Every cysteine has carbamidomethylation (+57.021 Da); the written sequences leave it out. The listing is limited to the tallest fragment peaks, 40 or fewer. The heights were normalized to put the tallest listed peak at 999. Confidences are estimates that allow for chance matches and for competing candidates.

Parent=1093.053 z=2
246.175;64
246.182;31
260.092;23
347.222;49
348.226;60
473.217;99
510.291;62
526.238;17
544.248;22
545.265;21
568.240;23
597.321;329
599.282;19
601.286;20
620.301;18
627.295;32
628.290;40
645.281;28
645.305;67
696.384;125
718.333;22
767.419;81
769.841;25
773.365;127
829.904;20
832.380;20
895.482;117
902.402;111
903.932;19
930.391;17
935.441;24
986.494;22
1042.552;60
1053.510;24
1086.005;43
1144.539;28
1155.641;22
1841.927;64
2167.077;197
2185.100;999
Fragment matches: 2185.100: p; 597.321: y5; 773.365: b7; 696.384: y6; 895.482: y8; 902.402: b8; 473.217: b4; 767.419: y7; 645.305: b6; 1841.927: y16; 510.291: y4; 1042.552: y9; 347.222: y3; 627.295: b6-H2O; 246.182: y2; 544.248: b5; 1155.641: y10; 526.238: b5-H2O
Assignment: TLEEATQEQIFQAVSYTVK, 0.99
Chemical formula: C97H153N23O34
Theoretical neutral mass: 2184.0950 Da
Neutral mass: 2184.091 Da

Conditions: The protease here was trypsin.